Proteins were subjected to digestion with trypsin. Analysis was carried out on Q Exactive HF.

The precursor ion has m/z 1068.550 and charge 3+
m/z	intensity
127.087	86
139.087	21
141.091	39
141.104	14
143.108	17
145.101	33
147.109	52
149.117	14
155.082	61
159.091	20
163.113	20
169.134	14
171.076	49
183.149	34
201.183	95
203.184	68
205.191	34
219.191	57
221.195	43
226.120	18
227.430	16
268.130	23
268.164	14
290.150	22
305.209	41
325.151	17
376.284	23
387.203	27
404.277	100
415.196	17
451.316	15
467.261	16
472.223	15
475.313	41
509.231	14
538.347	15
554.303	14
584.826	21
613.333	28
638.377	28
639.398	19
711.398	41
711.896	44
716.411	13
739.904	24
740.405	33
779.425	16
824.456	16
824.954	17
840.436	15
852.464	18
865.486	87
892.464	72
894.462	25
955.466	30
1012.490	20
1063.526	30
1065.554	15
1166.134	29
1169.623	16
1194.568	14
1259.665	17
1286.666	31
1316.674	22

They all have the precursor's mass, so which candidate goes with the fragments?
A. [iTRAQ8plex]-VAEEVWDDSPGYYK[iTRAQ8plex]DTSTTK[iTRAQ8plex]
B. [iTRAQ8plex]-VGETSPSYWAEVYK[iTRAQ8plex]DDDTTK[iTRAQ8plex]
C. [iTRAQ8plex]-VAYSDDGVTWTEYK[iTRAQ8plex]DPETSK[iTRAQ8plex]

Answer C: [iTRAQ8plex]-VAYSDDGVTWTEYK[iTRAQ8plex]DPETSK[iTRAQ8plex].

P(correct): 99%
What each peak is: 159.091 [imm. W]; 305.209 [cleaved tag]; 376.284 [a1+]; 387.203 [internal-VTW]; 404.277 [b1+]; 451.316 [y1+]; 475.313 [b2+]; 538.347 [y2+]; 638.377 [b3+]; 639.398 [y3+]; 711.398 [internal-YK[iTRAQ8plex]D]; 779.425 [y8-H2O++]; 840.436 [b5+]; 865.486 [y5+]; 955.466 [b6+]; 1012.490 [b7+]; 1194.568 [b9-H2O+]